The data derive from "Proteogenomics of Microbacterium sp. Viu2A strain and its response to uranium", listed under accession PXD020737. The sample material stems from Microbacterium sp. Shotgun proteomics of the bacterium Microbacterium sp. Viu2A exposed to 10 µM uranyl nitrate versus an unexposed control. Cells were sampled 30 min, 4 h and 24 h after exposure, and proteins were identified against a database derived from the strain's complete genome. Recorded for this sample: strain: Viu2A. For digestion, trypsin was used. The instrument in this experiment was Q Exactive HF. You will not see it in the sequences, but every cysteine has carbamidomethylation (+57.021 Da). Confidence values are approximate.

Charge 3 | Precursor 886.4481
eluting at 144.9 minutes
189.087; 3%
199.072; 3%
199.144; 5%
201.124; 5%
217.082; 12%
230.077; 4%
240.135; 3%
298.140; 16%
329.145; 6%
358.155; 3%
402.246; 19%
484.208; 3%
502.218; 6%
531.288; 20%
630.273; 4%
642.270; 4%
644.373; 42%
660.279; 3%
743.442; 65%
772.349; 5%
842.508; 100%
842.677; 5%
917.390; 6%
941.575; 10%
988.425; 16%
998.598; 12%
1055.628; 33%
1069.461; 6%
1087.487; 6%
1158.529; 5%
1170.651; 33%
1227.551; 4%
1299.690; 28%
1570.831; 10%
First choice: DTVGESAQEAVASLEDGGVVVIENLR, 99%
Monoisotopic mass: 2656.3192 Da
Mass error: +1.2 ppm
Cleavages seen: 17 of 25
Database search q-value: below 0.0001
Measured neutral mass: 2656.322 Da
Stretches of unproven order: D1-T2, V3-E5, S6-A7, Q8-E9, S13-L14, N24-R26
Fragment ions: 189.087 = a2; 199.072 = b2-H2O; 199.144 = VV internal; 201.124 = TV internal; 217.082 = b2; 230.077 = DGG internal; 298.140 = b3-H2O; 329.145 = AQE internal; 402.246 = y3; 484.208 = b5-H2O; 502.218 = b5; 531.288 = y4; 642.270 = b7-H2O; 644.373 = y5; 660.279 = b7; 743.442 = y6; 842.508 = y7; 917.390 = b9; 941.575 = y8; 988.425 = b10; 998.598 = y9; 1055.628 = y10; 1087.487 = b11; 1158.529 = b12; 1170.651 = y11; 1227.551 = b13-H2O; 1299.690 = y12; 1570.831 = y15